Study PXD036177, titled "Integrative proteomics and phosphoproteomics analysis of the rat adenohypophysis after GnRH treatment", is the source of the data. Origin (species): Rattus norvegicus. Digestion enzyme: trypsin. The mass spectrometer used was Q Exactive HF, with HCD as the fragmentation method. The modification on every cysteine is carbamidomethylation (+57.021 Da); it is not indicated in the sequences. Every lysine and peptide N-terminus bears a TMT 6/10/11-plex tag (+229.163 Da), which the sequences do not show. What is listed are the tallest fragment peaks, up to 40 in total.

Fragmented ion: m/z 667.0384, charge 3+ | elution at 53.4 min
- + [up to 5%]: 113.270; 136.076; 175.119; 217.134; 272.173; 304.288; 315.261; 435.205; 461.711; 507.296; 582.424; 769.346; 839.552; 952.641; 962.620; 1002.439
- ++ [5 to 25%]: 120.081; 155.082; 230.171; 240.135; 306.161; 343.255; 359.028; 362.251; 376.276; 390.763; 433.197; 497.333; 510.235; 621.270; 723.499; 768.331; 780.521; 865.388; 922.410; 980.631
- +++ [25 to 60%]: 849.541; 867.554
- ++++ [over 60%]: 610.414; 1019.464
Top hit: LPGLIGSIPGPFGEEMR
Estimated confidence: secure
Modifications: only the fixed ones
Chemical formula: C88[13C]4H148N21[15N]O25S
Theoretical neutral mass: 1998.0811 Da
Mass error: +6.1 ppm
Intensity explained: 86%
Bonds covered: 14 of 16
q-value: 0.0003
From protein: Acid ceramidase (Asah1, Q6P7S1)
Location: 100-116
Organism: Rattus norvegicus
Order taken from the database: P2-G3, G13-E14
Fragment matches: 1019.464 -> y9+, 610.414 -> b4+, 849.541 -> b7-H2O+, 867.554 -> b7+, 510.235 -> y9++, 922.410 -> y8+, 343.255 -> b1+, 723.499 -> b5+, 433.197 -> y7++, 621.270 -> y5+, 865.388 -> y7+, 155.082 -> PG internal, 780.521 -> b6+, 497.333 -> b3+, 306.161 -> y2+, 768.331 -> y6+, 120.081 -> immonium F, 980.631 -> b8+, 230.171 -> cleaved tag, 175.119 -> y1+, 839.552 -> a7+, 1002.439 -> y9-NH3+, 962.620 -> b8-H2O+, 952.641 -> a8+, 461.711 -> y8++, 315.261 -> a1+, 435.205 -> y3+